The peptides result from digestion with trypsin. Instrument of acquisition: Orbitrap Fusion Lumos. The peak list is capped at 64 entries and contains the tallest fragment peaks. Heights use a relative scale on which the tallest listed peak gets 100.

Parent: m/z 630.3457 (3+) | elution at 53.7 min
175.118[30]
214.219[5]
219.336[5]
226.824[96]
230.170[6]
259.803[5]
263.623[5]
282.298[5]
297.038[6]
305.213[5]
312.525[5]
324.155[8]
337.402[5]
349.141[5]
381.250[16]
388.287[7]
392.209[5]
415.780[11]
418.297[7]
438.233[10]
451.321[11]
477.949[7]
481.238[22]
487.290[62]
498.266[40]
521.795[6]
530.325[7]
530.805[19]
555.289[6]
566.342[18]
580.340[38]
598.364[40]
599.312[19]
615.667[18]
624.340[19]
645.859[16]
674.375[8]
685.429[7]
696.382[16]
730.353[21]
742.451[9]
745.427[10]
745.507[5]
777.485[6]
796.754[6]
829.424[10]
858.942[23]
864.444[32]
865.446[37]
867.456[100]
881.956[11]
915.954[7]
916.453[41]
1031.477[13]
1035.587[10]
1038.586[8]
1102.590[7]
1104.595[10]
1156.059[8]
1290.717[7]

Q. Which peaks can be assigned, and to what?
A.
175.12 y_1 +R
498.27 y_4 +PPE
599.31 y_5 +T
730.35 y_6 +M
829.42 y_7 +V
916.45 y_8 +S
1031.48 y_9 +D
487.29 b_6(2+)
530.81 b_7(2+) +S
580.34 b_8(2+) +V
1290.72 b_9 +M
645.86 b_9(2+)
696.38 b_10(2+) +T
481.24 y_4-17
685.43 b_3-17
742.45 b_4-17
521.80 b_7-18(2+)
624.34 precursor-18(3+)
324.16 int. PPE
305.21 cleaved tag

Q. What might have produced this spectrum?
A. {"[TMTpro]-RLQGVDSVMTPPER": "near certain"}

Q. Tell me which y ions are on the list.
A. y1, y4, y5, y6, y7, y8 and y9.

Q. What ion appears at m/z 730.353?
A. You are looking at y_6 at m/z 730.353, which corresponds to the last 6 residues (MTPPER), charge 1+.